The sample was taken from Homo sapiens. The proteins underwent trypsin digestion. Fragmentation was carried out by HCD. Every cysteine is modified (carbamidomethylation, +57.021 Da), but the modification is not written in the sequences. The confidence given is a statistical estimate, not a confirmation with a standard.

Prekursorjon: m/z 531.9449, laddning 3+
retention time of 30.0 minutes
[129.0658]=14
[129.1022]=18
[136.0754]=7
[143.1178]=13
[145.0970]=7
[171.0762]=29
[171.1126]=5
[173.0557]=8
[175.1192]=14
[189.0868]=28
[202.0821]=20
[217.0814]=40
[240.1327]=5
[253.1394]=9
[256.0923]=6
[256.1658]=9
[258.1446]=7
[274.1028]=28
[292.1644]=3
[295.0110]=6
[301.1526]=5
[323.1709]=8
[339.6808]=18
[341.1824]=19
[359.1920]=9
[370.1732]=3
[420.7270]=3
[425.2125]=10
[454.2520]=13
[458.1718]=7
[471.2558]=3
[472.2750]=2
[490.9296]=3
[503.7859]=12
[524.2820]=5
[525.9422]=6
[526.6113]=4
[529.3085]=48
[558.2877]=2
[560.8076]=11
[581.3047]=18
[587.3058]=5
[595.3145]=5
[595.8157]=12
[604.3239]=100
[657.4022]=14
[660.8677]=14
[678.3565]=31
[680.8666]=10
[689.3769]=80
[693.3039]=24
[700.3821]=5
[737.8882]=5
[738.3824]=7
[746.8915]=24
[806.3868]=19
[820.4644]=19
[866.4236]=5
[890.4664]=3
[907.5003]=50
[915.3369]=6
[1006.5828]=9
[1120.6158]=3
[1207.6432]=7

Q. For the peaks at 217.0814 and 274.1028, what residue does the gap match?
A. The step is 57.0214; glycine (G) has residue mass 57.0215 and matches it.

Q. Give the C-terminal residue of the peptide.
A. R = arginine.

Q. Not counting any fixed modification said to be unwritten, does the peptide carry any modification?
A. No, nothing to report.

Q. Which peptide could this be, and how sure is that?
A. TDGISNVSYKPKER
Match confidence: 99%

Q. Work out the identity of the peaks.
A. 136.0754: imm Y; 143.1178: internal GI-CO; 171.1126: internal GI; 173.0557: internal DG; 175.1192: y1; 189.0868: a2; 202.0821: internal SN; 217.0814: b2; 240.1327: internal KE-H2O; 256.0923: b3-H2O; 258.1446: internal KE; 274.1028: b3; 292.1644: internal YK; 301.1526: internal SNV; 454.2520: y7²⁺; 503.7859: y8²⁺; 525.9422: parent-H2O³⁺; 529.3085: y4; 560.8076: y9²⁺; 595.3145: y10-H2O²⁺; 595.8157: y10-NH3²⁺; 604.3239: y10²⁺; 657.4022: y5; 660.8677: y11²⁺; 680.8666: y12-NH3²⁺; 689.3769: y12²⁺; 737.8882: y13-H2O²⁺; 738.3824: y13-NH3²⁺; 746.8915: y13²⁺; 820.4644: y6; 890.4664: y7-NH3; 907.5003: y7; 1120.6158: y9; 1207.6432: y10

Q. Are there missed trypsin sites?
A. Cleavage did not occur after K12; the total is 1.

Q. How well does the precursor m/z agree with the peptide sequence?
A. Calculated m/z 531.9459 implies an error of -1.9 ppm.

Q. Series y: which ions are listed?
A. y1, y4, y5, y6, y7, y8, y9, y10, y11, y12 and y13.

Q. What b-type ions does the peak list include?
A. b2 and b3.